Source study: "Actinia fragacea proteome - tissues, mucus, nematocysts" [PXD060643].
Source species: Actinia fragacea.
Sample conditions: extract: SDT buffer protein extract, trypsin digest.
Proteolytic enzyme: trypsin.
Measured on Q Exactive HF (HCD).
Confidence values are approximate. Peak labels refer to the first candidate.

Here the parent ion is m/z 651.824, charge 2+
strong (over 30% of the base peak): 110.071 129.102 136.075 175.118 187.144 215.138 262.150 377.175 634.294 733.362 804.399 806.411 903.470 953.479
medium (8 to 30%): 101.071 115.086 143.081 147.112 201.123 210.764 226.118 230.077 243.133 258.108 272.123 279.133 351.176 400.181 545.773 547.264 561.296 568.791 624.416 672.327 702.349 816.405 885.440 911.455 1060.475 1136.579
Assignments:
y1	175.118
y5	547.264
y6	634.294
y7	733.362
y8	804.399
y9	903.470
b2	143.081
b3	272.123
b4	400.181
a2	115.086
imm Q	101.071
Best candidate: AAEQVAVSPSMGR, very strong
Modifications: none
Calculated monoisotopic mass: 1301.6398 Da
Explained intensity: 30%
Bond coverage: 8 of 12
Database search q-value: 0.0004
Protein: Caldesmon-like isoform X1 (LOC116296751, A0A6P8I7L5)
Position in protein: 216-228
Observed mass: 1301.633 Da